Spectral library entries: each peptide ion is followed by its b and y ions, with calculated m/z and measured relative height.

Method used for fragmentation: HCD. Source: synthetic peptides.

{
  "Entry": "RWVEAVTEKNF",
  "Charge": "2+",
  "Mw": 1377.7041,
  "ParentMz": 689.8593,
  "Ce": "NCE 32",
  "mz": [971.495, 741.404, 607.320, 842.452, 1099.589, 642.336, 571.299, 280.129, 408.224, 166.086, 421.730, 550.298, 442.256, 537.267, 638.314, 808.420, 343.188],
  "intensity": [1000, 560, 550, 400, 350, 270, 190, 180, 160, 80, 60, 60, 50, 40, 40, 30, 10],
  "assignment": ["b8", "b6", "b10^2", "b7", "b9", "b5", "b4", "y2", "y3", "y1", "b7^2", "b9^2", "b3", "y4", "y5", "y7", "b2"]
}

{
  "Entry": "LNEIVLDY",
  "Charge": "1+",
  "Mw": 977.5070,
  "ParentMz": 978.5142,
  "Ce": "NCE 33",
  "mz": [357.177, 228.134, 470.261, 569.329, 297.108, 182.081, 410.192, 682.413],
  "intensity": [1000, 250, 240, 100, 50, 20, 10, 10],
  "assignment": ["b3", "b2", "b4", "b5", "y2", "y1", "y3", "b6"]
}

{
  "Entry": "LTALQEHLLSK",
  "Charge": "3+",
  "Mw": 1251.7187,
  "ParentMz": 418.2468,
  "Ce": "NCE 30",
  "mz": [484.282, 234.145, 519.801, 726.414, 854.473, 597.372, 215.139, 347.229, 570.325, 147.113, 967.557, 460.313, 427.740, 286.176, 793.420, 906.504, 299.190, 397.214, 1038.594, 363.711],
  "intensity": [1000, 950, 750, 750, 700, 500, 460, 460, 440, 410, 340, 310, 250, 140, 120, 80, 60, 30, 30, 20],
  "assignment": ["y8^2", "y2", "y9^2", "y6", "y7", "y5", "b2", "y3", "y10^2", "y1", "y8", "y4", "y7^2", "b3", "b7", "b8", "y5^2", "b7^2", "y9", "y6^2"]
}

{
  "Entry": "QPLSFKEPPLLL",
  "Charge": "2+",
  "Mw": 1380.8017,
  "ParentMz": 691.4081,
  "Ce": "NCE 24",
  "mz": [226.119, 1156.698, 625.861, 578.852, 245.186, 455.323, 569.319, 927.493, 1137.630],
  "intensity": [1000, 530, 180, 160, 50, 50, 50, 20, 20],
  "assignment": ["b2", "y10", "b11^2", "y10^2", "y2", "y4", "b10^2", "b8", "b10"]
}